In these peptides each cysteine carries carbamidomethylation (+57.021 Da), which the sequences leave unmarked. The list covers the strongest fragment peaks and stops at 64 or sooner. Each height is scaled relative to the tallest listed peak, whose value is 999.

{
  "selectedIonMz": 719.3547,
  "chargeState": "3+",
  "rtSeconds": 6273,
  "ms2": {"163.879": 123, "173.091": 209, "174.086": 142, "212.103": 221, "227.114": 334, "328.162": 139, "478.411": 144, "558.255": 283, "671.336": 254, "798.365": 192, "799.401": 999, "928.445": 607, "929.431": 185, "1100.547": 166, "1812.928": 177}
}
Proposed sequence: NSQDGISLIQTAEGALTETHA (fairly high)
PTMs: none
Formula: C89H146N26O36
Theoretical neutral mass: 2155.0393 Da
Share of listed intensity explained: 76%
Bonds covered: 6 of 20
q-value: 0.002
Source protein: Flagellin (hag, P02968)
Location: 65-85
Species: Bacillus subtilis
Precursor neutral mass: 2155.042 Da
Stretches of unproven order: N1-A12, G14-A15, T17-E18, H20-A21
Peak labels:
y8	799.40
y9	928.45
y2	227.11
y5	558.26
y6	671.34
int TA	173.09
b8-NH3	798.37
a2	174.09
y3	328.16

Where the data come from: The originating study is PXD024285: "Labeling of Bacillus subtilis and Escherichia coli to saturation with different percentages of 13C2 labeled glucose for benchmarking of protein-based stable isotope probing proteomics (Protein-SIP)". The study covers Escherichia coli and Bacillus subtilis subsp. subtilis 6051-HGW. Sample conditions: strain: ATCC 6051; material: cells; medium: Bacillus minimal medium with glucose; treatment: glucose-2-13C labeling; dose: 0% 13C2 glucose (natural abundance). The enzyme used for digestion was trypsin. Recorded with HCD fragmentation (instrument: Q Exactive Plus).